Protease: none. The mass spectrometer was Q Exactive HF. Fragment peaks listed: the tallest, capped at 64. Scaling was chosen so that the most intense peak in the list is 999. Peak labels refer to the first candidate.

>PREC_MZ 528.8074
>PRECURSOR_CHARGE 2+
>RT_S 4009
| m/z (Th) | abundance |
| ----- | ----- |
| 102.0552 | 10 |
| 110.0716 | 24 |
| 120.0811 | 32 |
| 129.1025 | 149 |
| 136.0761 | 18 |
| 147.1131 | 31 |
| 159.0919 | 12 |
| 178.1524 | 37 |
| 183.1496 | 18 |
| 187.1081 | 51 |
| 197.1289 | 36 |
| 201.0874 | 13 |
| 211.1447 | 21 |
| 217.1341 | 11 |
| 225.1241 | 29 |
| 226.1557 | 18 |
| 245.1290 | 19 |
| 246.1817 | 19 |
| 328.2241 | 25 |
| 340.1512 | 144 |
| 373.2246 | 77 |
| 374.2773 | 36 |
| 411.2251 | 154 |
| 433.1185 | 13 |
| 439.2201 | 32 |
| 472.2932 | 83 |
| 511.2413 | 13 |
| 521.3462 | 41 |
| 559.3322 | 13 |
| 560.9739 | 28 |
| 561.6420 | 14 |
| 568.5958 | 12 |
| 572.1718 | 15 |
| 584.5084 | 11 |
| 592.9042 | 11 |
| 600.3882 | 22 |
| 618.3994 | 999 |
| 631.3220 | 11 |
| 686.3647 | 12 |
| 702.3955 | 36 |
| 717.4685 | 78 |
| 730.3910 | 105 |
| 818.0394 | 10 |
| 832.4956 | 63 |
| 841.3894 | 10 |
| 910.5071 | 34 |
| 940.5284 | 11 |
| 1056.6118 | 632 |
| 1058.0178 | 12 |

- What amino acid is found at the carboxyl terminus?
  Lysine [K].

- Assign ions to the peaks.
  y1 +K = 147.1131; y2 +V = 246.1817; y3 +K = 374.2773; y4 +F = 521.3462; y5 +P = 618.3994; y6 +V = 717.4685; y7 +D = 832.4956; b2 +[Gln->pyro-Glu]-QL = 225.1241; b3 +D = 340.1512; b4 +V = 439.2201; b8 = 910.5071; y1-H2O = 129.1025; a2 = 197.1289; a4 = 411.2251; p = 1056.6118; internal-PF-CO = 217.1341; internal-PF = 245.1290; internal-PFK = 373.2246; internal-VPFK = 472.2932; immonium F = 120.0811

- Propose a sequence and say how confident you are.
  [Gln->pyro-Glu]-QLDVPFKVK [99%]

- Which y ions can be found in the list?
  y1, y2, y3, y4, y5, y6 and y7.

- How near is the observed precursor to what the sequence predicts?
  Calc. m/z 528.8080, error -1.2 ppm.

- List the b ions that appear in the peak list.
  b2, b3, b4 and b8.